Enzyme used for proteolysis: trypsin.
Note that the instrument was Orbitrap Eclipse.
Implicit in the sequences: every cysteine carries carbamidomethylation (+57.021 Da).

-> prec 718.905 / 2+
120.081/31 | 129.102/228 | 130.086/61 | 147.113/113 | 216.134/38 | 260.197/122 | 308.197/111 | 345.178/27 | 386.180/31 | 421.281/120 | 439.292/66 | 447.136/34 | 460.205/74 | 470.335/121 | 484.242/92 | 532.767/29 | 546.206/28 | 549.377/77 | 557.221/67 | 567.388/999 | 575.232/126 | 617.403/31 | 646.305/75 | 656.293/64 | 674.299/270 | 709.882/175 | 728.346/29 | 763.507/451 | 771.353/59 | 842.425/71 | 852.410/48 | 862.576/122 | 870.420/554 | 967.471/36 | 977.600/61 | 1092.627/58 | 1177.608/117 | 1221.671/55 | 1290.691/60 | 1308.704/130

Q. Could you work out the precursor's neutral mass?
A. 1435.795 Da, calculated as (m/z − 1.00728) × 2.

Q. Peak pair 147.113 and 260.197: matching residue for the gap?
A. Measured gap 113.084 versus residue mass 113.084: a match to leucine or isoleucine (L/I).

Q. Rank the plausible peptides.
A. KSEDDVPVPPLLK, secure

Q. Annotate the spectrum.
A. 567.388 y5+, 870.420 b8+, 763.507 y7+, 674.299 b6+, 129.102 y1-H2O+, 1308.704 y12+, 575.232 b5+, 260.197 y2+, 862.576 y8+, 470.335 y4+, 421.281 internal-PPLL, 1177.608 b11+, 147.113 y1+, 308.197 internal-PPL, 484.242 b9++, 646.305 a6+, 460.205 b4+, 842.425 a8+, 557.221 b5-H2O+, 656.293 b6-H2O+, 977.600 y9+, 130.086 y1-NH3+, 1290.691 b12+, 771.353 b7+, 1092.627 y10+, 1221.671 y11+, 852.410 b8-H2O+, 216.134 b2+, 967.471 b9+, 447.136 internal-SEDD, 617.403 internal-PVPPLL, 386.180 b7++, 532.767 b10++, 345.178 b3+

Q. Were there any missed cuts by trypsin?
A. 1, after K1.

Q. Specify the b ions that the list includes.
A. b2, b3, b4, b5, b6, b7, b8, b9, b10, b11 and b12.

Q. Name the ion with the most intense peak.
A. Peak at m/z 567.388, assigned y5+: the last 5 residues (PPLLK), charge 1+.